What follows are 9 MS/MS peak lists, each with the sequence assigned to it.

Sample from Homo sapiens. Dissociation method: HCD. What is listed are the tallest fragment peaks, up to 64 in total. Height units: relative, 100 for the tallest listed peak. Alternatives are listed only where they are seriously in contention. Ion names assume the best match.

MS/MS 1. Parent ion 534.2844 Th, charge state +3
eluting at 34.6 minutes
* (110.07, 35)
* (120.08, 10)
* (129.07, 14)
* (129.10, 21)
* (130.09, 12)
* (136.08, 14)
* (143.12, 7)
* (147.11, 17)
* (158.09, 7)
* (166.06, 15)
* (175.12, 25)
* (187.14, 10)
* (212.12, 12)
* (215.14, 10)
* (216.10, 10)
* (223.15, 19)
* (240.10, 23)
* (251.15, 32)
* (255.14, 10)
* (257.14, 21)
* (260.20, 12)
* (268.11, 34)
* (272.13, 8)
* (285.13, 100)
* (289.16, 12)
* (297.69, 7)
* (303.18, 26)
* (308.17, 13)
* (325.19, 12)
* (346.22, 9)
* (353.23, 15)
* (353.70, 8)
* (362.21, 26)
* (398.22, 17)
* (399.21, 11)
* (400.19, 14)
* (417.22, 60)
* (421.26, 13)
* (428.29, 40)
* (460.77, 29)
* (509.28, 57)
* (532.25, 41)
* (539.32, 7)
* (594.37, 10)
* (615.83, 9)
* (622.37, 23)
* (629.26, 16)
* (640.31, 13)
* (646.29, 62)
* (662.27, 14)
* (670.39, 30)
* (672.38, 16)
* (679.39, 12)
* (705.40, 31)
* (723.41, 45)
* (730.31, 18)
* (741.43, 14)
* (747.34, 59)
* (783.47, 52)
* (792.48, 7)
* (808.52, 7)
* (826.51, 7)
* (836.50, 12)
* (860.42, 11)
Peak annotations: {"175.12": "y1+", "289.16": "y2+", "417.22": "y3+", "532.25": "y4+", "646.29": "y5+", "747.34": "y6+", "860.42": "y7+", "741.43": "b6+", "158.09": "y1-NH3+", "272.13": "y2-NH3+", "400.19": "y3-NH3+", "629.26": "y5-NH3+", "730.31": "y6-NH3+", "509.28": "b4-H2O+", "255.14": "b4-H2O++", "622.37": "b5-H2O+", "723.41": "b6-H2O+", "362.21": "b6-H2O++", "836.50": "b7-H2O+", "129.07": "a1+"}
Ranked matches:
- (+42.01)-NKNKITITNDQNR - near certain
Molecular formula: C65H113N23O24
Organism: Homo sapiens

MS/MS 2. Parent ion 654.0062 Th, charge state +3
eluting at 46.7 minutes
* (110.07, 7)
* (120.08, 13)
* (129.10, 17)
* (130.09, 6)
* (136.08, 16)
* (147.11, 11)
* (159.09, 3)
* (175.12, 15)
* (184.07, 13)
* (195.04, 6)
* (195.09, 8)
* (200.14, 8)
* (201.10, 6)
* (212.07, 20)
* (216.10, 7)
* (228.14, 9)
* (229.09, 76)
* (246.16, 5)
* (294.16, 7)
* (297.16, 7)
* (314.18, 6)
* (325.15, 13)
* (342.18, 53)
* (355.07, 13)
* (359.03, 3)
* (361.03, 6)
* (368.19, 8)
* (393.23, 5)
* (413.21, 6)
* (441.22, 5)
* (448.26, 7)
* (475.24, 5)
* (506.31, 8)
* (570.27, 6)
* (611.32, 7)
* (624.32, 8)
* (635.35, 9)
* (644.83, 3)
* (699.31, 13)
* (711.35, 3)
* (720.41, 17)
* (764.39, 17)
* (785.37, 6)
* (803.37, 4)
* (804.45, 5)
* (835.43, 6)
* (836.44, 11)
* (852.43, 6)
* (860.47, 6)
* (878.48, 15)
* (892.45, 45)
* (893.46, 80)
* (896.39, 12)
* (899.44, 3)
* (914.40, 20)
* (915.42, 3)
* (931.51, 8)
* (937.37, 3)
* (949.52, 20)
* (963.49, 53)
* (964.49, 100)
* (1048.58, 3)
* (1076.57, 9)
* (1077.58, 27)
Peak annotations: {"175.12": "y1+", "246.16": "y2+", "393.23": "y3+", "506.31": "y4+", "635.35": "y5+", "764.39": "y6+", "835.43": "y7+", "892.45": "y8+", "963.49": "y9+", "1076.57": "y10+", "201.10": "b3++", "893.46": "b16++", "342.18": "int(NNL)", "413.21": "int(NNLA)", "120.08": "imm. F"}
Ranked matches:
- (+42.01)-RMAVRNNLAGAEELFAR - very likely
Molecular formula: C83H138N28O25S
Organism: Homo sapiens

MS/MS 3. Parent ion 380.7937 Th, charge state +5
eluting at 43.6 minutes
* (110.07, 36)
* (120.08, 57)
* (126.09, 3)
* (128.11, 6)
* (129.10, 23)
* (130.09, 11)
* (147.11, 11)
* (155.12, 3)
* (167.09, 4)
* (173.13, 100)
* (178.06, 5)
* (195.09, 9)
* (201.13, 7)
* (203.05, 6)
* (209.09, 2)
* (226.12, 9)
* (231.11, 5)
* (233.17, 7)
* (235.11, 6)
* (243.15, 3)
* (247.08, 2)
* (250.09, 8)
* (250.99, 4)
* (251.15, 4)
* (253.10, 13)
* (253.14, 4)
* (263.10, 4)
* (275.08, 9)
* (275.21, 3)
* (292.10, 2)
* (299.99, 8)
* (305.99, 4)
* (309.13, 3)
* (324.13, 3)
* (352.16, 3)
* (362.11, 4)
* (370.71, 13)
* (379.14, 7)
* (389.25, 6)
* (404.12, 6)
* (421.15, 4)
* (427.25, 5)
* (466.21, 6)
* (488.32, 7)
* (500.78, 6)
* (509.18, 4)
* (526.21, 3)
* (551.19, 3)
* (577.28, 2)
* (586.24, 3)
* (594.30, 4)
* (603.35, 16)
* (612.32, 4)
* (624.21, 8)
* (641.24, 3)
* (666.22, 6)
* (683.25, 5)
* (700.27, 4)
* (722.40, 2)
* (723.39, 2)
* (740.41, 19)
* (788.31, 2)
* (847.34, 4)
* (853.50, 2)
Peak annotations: {"147.11": "y1+", "275.21": "y2+", "389.25": "y3+", "488.32": "y4+", "603.35": "y5+", "740.41": "y6+", "370.71": "y6++", "853.50": "y7+", "427.25": "y7++", "500.78": "y8++", "201.13": "b2+", "129.10": "y1-H2O+", "130.09": "y1-NH3+", "722.40": "y6-H2O+", "173.13": "a2+", "167.09": "int(GH-CO)", "195.09": "int(GH)", "235.11": "int(FD-CO)", "243.15": "int(NK)", "251.15": "int(IH)", "253.10": "int(HD)", "263.10": "int(FD)", "309.13": "int(NGH)", "324.13": "int(GHE)", "352.16": "int(HDV)", "466.21": "int(HDVN)", "110.07": "imm. H", "120.08": "imm. F"}
Ranked matches:
- SLNGHEFDFIHDVNKK - near certain
Molecular formula: C85H126N24O26
Organism: Homo sapiens

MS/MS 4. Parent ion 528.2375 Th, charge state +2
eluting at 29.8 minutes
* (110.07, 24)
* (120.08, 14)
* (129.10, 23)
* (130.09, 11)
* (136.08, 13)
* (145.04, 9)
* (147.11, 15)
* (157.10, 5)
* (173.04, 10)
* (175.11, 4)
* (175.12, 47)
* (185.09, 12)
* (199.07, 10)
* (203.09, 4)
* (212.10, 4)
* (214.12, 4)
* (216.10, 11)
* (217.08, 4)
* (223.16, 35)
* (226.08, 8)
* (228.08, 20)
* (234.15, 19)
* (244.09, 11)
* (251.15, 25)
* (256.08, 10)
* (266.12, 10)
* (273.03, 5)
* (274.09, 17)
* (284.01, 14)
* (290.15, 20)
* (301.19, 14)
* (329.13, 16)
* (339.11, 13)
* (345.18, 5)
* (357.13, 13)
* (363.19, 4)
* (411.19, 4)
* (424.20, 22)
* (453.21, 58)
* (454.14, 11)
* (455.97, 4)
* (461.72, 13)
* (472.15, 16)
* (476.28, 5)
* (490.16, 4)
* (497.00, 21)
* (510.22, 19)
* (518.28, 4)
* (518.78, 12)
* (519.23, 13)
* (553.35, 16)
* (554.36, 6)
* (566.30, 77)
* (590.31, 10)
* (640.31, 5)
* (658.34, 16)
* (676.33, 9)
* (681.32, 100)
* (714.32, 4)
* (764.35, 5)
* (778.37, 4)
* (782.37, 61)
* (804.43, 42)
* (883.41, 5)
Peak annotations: {"175.12": "y1+", "290.15": "y2+", "453.21": "y3+", "566.30": "y4+", "681.32": "y5+", "782.37": "y6+", "883.41": "y7+", "764.35": "y6-H2O+", "519.23": "p-H2O++", "136.08": "imm. Y"}
Ranked matches:
- (+43.01)-ETTDIYDR - near certain
Molecular formula: C43H66N12O19
Organism: Homo sapiens

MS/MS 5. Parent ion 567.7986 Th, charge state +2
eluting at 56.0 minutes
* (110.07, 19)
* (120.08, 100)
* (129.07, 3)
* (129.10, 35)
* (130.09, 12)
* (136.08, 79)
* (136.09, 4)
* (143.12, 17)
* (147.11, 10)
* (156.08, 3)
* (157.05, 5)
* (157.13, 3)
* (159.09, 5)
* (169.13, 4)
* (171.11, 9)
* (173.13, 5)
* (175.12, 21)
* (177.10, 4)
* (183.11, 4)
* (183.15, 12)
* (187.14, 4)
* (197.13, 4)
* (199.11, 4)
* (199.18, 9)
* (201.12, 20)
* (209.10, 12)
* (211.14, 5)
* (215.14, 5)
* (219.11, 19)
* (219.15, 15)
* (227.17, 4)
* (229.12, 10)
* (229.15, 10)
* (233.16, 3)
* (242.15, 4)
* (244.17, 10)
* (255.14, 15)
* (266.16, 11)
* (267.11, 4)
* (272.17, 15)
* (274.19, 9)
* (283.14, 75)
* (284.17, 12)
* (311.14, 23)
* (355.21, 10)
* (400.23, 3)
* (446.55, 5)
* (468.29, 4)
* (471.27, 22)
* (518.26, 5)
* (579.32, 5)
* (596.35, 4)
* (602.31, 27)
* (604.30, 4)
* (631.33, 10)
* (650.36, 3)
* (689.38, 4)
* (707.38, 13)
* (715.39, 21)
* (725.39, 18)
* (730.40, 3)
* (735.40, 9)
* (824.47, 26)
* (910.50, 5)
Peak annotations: {"147.11": "y1+", "284.17": "y2+", "355.21": "y3+", "468.29": "y4+", "596.35": "y5+", "725.39": "y6+", "824.47": "y7+", "311.14": "b2+", "129.10": "y1-H2O+", "130.09": "y1-NH3+", "266.16": "y2-H2O+", "707.38": "y6-H2O+", "283.14": "a2+", "201.12": "int(VE-CO)", "209.10": "int(AH)", "229.12": "int(VE)", "242.15": "int(QL)", "110.07": "imm. H", "120.08": "imm. F", "136.08": "imm. Y"}
Ranked matches:
- YFVEQLAHK - near certain
Molecular formula: C54H79N13O14
Organism: Homo sapiens

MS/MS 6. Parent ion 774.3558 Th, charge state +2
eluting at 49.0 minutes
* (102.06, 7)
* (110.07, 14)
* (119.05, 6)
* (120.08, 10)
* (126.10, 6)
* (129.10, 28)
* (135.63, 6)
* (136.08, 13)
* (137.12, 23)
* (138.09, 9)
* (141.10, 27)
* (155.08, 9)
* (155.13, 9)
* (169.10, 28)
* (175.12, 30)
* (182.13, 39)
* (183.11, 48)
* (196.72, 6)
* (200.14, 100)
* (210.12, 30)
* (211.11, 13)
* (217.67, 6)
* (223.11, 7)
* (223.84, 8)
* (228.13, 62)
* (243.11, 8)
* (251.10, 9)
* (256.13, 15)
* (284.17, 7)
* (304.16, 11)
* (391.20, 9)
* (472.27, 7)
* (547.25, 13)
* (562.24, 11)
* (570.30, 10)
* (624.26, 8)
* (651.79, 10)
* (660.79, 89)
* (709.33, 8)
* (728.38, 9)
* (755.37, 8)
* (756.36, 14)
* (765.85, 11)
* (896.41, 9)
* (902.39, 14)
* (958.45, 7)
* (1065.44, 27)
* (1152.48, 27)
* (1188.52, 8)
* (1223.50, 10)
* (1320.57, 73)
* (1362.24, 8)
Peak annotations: {"175.12": "y1+", "304.16": "y2+", "562.24": "y4+", "902.39": "y7+", "1065.44": "y8+", "1152.48": "y9+", "1223.50": "y10+", "1320.57": "y11+", "660.79": "y11++", "228.13": "b2+", "651.79": "y11-H2O++", "210.12": "b2-H2O+", "211.11": "b2-NH3+", "756.36": "b7-H2O+", "200.14": "a2+", "765.85": "p-NH3++", "141.10": "int(PA-CO)", "169.10": "int(PA)", "223.11": "int(SY-CO)", "251.10": "int(SY)", "256.13": "int(PAS)", "547.25": "int(PASYQ)", "102.06": "imm. E", "136.08": "imm. Y"}
Ranked matches:
- QVPASYQPDEEER - near certain
Molecular formula: C65H98N18O26
Organism: Homo sapiens

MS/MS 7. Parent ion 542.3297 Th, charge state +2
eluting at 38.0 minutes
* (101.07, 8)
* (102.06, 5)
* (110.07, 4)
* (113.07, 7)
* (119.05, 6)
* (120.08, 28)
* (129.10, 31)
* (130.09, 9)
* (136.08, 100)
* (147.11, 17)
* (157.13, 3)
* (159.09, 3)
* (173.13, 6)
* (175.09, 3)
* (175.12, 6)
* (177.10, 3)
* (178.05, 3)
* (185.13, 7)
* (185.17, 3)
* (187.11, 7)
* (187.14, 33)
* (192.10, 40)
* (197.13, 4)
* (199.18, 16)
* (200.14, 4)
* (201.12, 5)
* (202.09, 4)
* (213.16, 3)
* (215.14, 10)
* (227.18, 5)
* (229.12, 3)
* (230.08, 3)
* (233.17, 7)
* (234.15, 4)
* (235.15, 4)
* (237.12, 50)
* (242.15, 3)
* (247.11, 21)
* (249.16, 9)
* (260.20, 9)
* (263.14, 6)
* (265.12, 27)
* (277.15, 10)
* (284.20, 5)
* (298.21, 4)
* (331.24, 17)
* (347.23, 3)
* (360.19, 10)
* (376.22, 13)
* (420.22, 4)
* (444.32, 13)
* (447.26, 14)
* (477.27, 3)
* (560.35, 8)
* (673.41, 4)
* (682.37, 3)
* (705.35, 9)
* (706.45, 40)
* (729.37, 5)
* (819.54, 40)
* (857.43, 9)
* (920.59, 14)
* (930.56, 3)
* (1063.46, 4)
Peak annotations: {"147.11": "y1+", "260.20": "y2+", "331.24": "y3+", "444.32": "y4+", "706.45": "y6+", "819.54": "y7+", "920.59": "y8+", "265.12": "b2+", "129.10": "y1-H2O+", "130.09": "y1-NH3+", "247.11": "b2-H2O+", "360.19": "b3-H2O+", "237.12": "a2+", "157.13": "int(IA-CO)", "185.13": "int(IA)", "185.17": "int(VI-CO)", "187.14": "int(TI-CO)", "197.13": "int(TI-H2O)", "213.16": "int(VI)", "215.14": "int(TI)", "235.15": "int(YV-CO)", "249.16": "int(IY-CO)", "263.14": "int(YV)", "277.15": "int(IY)", "284.20": "int(VIA)", "298.21": "int(IAL)", "376.22": "int(IYV)", "447.26": "int(YVIA)", "477.27": "int(TIYV)", "136.08": "imm. Y"}
Ranked matches:
- YTIYVIALK - near certain
Molecular formula: C54H86N10O13
Organism: Homo sapiens

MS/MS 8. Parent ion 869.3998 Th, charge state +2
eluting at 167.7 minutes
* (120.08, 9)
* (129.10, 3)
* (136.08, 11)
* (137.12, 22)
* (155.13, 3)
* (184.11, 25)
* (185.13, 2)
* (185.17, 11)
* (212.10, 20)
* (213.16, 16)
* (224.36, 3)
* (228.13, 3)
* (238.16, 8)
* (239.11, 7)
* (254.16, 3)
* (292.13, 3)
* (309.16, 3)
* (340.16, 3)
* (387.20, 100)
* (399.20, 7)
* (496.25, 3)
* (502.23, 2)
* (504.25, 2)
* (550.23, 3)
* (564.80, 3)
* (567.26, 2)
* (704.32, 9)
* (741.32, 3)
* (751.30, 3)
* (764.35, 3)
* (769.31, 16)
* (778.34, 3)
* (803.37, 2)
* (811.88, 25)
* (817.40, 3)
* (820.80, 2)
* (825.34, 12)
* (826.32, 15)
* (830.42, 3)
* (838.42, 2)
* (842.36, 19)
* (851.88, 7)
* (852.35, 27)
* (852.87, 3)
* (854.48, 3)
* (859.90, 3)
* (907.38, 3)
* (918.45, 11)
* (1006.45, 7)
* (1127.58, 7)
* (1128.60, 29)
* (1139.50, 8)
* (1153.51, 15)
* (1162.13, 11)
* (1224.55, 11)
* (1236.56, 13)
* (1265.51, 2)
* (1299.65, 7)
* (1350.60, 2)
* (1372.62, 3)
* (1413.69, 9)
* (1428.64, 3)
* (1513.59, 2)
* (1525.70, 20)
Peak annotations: {"387.20": "y3+", "502.23": "y4+", "778.34": "y6+", "907.38": "y7+", "1006.45": "y8+", "1153.51": "y9+", "1224.55": "y10+", "1428.64": "y12+", "1525.70": "y13+", "811.88": "y14++", "212.10": "b2+", "309.16": "b3+", "830.42": "b8+", "1350.60": "b12+", "803.37": "y14-NH3++", "292.13": "b3-NH3+", "567.26": "b6-NH3+", "184.11": "a2+", "859.90": "p-H2O++", "254.16": "int(PR)", "399.20": "int(PPGF)", "120.08": "imm. F"}
Ranked matches:
- NPPGFAFVEFEDPRD with an M+1 precursor - very likely
Molecular formula: C80H109N19O25

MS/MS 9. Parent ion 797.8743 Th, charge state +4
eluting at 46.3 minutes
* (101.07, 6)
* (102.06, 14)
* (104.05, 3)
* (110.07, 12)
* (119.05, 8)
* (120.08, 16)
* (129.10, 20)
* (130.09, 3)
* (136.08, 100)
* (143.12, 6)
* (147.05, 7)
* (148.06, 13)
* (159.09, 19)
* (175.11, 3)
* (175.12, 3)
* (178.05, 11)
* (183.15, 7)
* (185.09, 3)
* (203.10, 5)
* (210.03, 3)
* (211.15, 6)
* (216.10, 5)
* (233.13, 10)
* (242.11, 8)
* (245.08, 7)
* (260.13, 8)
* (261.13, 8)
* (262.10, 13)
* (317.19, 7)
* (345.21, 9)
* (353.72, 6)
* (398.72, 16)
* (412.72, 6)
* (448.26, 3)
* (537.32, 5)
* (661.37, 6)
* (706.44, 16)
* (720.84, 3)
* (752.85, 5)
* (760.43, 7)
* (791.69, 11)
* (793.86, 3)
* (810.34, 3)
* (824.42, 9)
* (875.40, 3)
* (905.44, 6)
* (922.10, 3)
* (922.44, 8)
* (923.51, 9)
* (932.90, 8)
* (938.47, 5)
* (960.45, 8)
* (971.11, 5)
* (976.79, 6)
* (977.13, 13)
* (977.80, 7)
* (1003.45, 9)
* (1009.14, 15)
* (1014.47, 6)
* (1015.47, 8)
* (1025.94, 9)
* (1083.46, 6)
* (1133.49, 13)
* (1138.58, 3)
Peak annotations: {"148.06": "y1+", "262.10": "y2+", "810.34": "y6+", "1133.49": "y8+", "875.40": "y13++", "932.90": "y14++", "1025.94": "y15++", "976.79": "y23+++", "1009.14": "y24+++", "261.13": "b2+", "923.51": "b8+", "1138.58": "b10+", "922.10": "b22+++", "1014.47": "b24+++", "245.08": "y2-NH3+", "233.13": "a2+", "183.15": "int(PI-CO)", "211.15": "int(PI)", "216.10": "int(TN)", "102.06": "imm. E", "104.05": "imm. M", "110.07": "imm. H", "120.08": "imm. F", "136.08": "imm. Y", "159.09": "imm. W", "922.44": "b22+++ iso1", "977.13": "y23+++ iso1"}
Ranked matches:
- YPIEHGIITNWDDMEKIWHHTFYNE - very likely
Molecular formula: C148H202N36O42S